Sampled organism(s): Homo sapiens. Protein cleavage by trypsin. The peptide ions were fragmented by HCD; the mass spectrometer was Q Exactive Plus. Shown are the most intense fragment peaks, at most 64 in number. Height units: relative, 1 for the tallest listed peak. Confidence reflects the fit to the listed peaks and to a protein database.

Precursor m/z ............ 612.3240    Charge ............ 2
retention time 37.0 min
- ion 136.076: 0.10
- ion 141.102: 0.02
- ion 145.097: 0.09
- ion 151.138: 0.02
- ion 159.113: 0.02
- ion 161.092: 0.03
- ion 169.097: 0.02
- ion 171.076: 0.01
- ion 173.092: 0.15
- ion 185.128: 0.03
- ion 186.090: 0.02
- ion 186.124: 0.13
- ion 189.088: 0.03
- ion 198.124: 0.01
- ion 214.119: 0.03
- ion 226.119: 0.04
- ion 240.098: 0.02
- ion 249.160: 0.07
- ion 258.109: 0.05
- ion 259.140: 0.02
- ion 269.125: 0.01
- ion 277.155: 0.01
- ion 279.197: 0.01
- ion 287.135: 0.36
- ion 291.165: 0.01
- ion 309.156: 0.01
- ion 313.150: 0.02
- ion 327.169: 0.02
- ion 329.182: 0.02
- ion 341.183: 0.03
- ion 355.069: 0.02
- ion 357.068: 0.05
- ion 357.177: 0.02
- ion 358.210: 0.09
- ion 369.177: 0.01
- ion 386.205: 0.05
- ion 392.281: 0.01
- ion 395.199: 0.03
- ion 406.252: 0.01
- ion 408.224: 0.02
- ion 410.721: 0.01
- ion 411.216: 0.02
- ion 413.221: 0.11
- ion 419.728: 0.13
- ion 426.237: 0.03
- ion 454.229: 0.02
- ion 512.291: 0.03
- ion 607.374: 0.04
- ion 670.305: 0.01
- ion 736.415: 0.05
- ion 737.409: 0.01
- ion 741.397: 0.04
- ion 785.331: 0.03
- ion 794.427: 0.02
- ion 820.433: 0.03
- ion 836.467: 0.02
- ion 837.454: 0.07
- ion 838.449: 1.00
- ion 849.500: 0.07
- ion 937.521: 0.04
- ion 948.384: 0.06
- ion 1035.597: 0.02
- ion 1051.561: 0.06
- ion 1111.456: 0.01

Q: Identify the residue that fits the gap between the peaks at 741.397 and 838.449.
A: The distance between the peaks is 97.052, which fits the residue mass of proline (P), 97.053.

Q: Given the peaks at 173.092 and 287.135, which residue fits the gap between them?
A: Gap of 114.043 observed, consistent with residue mass 114.043 for asparagine (N).

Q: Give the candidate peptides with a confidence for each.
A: TANVPQTVPMR(+10.01)
Est. probability: 99%

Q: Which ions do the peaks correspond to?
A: 185.128 [y1], 413.221 [y3], 512.291 [y4], 741.397 [y6], 838.449 [y7], 419.728 [y7²⁺], 937.521 [y8], 1051.561 [y9], 173.092 [b2], 287.135 [b3], 386.205 [b4], 820.433 [y7-H2O], 410.721 [y7-H2O²⁺], 411.216 [y7-NH3²⁺], 269.125 [b3-H2O], 369.177 [b4-NH3], 145.097 [a2], 259.140 [a3], 358.210 [a4], 186.124 [NV-CO internal], 198.124 [PQ-CO internal], 214.119 [NV internal], 226.119 [PQ internal], 309.156 [PQT-H2O internal], 327.169 [PQT internal], 329.182 [QTV internal], 426.237 [VPQT internal]

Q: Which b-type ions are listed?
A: b2, b3 and b4.

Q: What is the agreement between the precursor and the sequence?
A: Expected m/z 612.3257; deviation -2.7 ppm.